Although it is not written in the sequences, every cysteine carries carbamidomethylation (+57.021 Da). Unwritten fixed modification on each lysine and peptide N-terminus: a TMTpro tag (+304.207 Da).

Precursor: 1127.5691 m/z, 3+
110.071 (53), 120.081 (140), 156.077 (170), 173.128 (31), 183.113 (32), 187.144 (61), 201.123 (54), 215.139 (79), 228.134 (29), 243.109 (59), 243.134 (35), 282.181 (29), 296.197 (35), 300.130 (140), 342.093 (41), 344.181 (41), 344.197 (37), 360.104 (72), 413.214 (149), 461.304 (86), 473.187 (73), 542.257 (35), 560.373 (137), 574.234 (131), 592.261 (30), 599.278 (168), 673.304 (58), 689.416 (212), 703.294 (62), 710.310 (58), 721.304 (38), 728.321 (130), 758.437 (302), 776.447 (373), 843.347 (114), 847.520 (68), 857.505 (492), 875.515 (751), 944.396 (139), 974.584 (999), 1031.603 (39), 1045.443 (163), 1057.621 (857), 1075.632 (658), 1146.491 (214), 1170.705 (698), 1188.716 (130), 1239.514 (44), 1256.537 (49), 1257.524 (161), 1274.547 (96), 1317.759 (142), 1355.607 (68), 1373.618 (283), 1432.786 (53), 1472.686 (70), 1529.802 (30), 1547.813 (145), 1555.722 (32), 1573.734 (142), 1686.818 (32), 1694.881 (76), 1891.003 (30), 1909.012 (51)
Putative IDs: {"GVVESVVTIEDDFITVVQTTTDEGELGSH": "99%"}
Elemental formula: C140[13C]7H235N33[15N]2O55
Calculated mass: 3379.6843 Da
Error: +0.3 ppm
Bonds covered: 27 of 28
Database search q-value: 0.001
Protein match: Microtubule-associated protein 2 (Map2, P15146)
Location: 1286-1314
Organism: Rattus norvegicus
Neutral mass: 3379.685 Da
Stretches of unproven order: G1-V2
Fragment assignments:
110.071 53 immonium H
120.081 140 immonium F
156.077 170 y1
173.128 31 internal-VT-CO
183.113 32 internal-VT-H2O
187.144 61 internal-TI-CO
201.123 54 internal-VT
215.139 79 internal-TI
228.134 29 internal-VQ
243.109 59 y2
243.134 35 internal-IE
282.181 29 unknown
296.197 35 unknown
300.130 140 y3
342.093 41 internal-EDD-H2O
344.181 41 internal-TIE
344.197 37 unknown
360.104 72 internal-EDD
413.214 149 y4
461.304 86 b2
473.187 73 internal-IEDD
542.257 35 y5
560.373 137 b3
574.234 131 unknown
592.261 30 unknown
599.278 168 y6
673.304 58 unknown
689.416 212 b4
703.294 62 unknown
710.310 58 y7-H2O
721.304 38 unknown
728.321 130 y7
758.437 302 b5-H2O
776.447 373 b5
843.347 114 y8
847.520 68 a6
857.505 492 b6-H2O
875.515 751 b6
944.396 139 y9
974.584 999 b7
1031.603 39 unknown
1045.443 163 y10
1057.621 857 b8-H2O
1075.632 658 b8
1146.491 214 y11
1170.705 698 b9-H2O
1188.716 130 b9
1239.514 44 unknown
1256.537 49 y12-H2O
1257.524 161 y12-NH3
1274.547 96 y12
1317.759 142 b10
1355.607 68 y13-H2O
1373.618 283 y13
1432.786 53 b11
1472.686 70 y14
1529.802 30 b12-H2O
1547.813 145 b12
1555.722 32 y15-H2O
1573.734 142 y15
1686.818 32 y16
1694.881 76 b13
1891.003 30 b15-H2O
1909.012 51 b15

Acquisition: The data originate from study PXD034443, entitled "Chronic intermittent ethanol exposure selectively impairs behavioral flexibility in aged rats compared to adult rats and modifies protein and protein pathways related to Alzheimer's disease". The origin of the sample is Rattus norvegicus. Experimental condition: material: hippocampus; time: young adult (8 weeks old at start); tmt mix: ethanol gavage and water gavage rats; fraction: 14. The proteins underwent trypsin digestion. Instrument for these spectra: Q Exactive HF.